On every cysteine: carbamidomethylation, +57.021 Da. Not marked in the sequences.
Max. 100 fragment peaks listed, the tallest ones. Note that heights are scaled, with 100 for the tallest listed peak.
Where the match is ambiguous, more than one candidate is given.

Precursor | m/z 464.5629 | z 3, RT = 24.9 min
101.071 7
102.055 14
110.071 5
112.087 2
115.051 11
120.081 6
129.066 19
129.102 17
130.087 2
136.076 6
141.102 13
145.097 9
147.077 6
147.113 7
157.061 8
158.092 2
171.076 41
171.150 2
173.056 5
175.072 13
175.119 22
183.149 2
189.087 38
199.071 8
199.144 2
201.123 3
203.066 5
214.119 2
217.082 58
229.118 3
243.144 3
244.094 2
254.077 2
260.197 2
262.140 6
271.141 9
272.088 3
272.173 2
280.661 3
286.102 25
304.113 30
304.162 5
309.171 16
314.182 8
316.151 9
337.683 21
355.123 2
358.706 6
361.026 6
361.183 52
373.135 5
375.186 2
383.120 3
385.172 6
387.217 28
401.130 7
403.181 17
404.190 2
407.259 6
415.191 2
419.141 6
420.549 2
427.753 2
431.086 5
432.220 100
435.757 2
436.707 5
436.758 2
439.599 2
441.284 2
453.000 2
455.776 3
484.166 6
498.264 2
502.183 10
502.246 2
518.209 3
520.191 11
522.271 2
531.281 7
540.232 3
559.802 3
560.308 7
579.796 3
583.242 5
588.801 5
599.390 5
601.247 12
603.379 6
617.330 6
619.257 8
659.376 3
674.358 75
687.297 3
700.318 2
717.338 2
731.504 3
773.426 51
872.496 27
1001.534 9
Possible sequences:
  TDSSEVVK(+114.04)AGER, probability 99%
Monoisotopic mass: 1390.6688 Da; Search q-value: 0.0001; Taxon: Mus musculus; Neutral mass: 1390.667 Da; Order taken from the database: T1-D2
Explained peaks:
101.071 int. AG-CO
102.055 Imm-E
112.087 Imm-R-NH3
129.066 int. AG
147.077 int. SS-CO
157.061 int. SS-H2O
158.092 y1-NH3
171.150 int. VV-CO
175.072 int. SS
175.119 y1
189.087 a2
199.071 b2-H2O
199.144 int. VV
201.123 int. EV-CO
203.066 int. DS
217.082 b2
229.118 int. EV
286.102 b3-H2O
304.113 b3
304.162 y2
314.182 int. K(+114.04)A
316.151 int. SEV
337.683 y5++
361.183 y3
373.135 b4-H2O
387.217 y6++
403.181 int. SSEV
415.191 y4-NH3
419.141 int. DSSE
432.220 y4
441.284 int. VVK(+114.04)
502.183 b5-H2O
520.191 b5
579.796 y10-NH3++
601.247 b6-H2O
619.257 b6
674.358 y5
700.318 b7-H2O
773.426 y6
872.496 y7
1001.534 y8

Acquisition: Sample origin: Mus musculus. Experimental condition: material: macrophages; treatment: lipopolysaccharide; extract: K-ε-GG ubiquitin remnant peptide enrichment. Enzymatic digestion was performed using trypsin. Instrument used: Q Exactive. Fragmentation used: HCD.